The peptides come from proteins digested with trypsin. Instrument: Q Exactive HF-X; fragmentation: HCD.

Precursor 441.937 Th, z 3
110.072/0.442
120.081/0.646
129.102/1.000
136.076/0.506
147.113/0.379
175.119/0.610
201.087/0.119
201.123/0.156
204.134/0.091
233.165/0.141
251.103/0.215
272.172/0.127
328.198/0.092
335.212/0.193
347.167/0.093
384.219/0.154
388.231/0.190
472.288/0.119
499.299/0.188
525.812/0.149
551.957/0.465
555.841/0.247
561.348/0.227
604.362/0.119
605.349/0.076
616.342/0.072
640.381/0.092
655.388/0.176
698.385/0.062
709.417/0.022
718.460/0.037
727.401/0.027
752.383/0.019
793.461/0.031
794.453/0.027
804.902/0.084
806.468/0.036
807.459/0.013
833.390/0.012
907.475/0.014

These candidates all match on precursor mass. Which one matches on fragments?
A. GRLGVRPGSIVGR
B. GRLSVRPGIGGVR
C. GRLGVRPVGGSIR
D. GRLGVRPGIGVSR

Candidate B, GRLSVRPGIGGVR. Totals of matched b and y ions: 3 for A, 8 for B, 3 for C and 3 for D.

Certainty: 99%
Annotation: 175.119 y1, 328.198 y7^2, 335.212 b6^2, 388.231 y4, 499.299 y10^2, 525.812 b11^2, 555.841 y11^2, 655.388 y7, 806.468 b8-17